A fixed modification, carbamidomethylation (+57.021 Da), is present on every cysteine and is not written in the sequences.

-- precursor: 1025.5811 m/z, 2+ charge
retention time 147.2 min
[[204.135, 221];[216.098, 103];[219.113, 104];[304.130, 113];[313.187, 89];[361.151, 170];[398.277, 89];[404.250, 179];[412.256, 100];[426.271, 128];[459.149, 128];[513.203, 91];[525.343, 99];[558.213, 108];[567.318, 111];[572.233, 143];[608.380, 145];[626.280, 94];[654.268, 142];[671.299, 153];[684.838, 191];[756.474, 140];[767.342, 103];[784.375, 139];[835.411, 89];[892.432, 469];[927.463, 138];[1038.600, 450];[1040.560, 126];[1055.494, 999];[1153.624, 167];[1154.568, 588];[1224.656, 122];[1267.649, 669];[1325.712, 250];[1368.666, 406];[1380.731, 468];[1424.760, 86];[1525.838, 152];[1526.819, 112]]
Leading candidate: ALLGAVTVTADPNAPNVVVTK - very likely
Modifications: none
Elemental formula: C91H156N24O29
Monoisotopic mass: 2049.1470 Da
Matched intensity: 24%
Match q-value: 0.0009
Termini: one end was not made by the enzyme
Order not fixed by the main ion series: A1-A5, P12-A14, P15-K21
Fragment annotation:
313.187 → NVV internal
398.277 → a5
412.256 → NVVV internal
426.271 → b5
525.343 → b6
608.380 → b7-H2O
756.474 → y7
1038.600 → y10
1153.624 → y11
1224.656 → y12
1325.712 → y13
1424.760 → y14
1525.838 → y15

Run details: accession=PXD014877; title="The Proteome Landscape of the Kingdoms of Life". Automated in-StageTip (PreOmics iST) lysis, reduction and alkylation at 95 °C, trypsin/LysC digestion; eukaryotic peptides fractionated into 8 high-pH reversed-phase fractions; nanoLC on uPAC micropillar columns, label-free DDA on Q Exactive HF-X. Sample conditions: organism: Gallus gallus; fraction: high-pH fraction 7. The peptides come from proteins digested with trypsin. How were the ions fragmented? By HCD.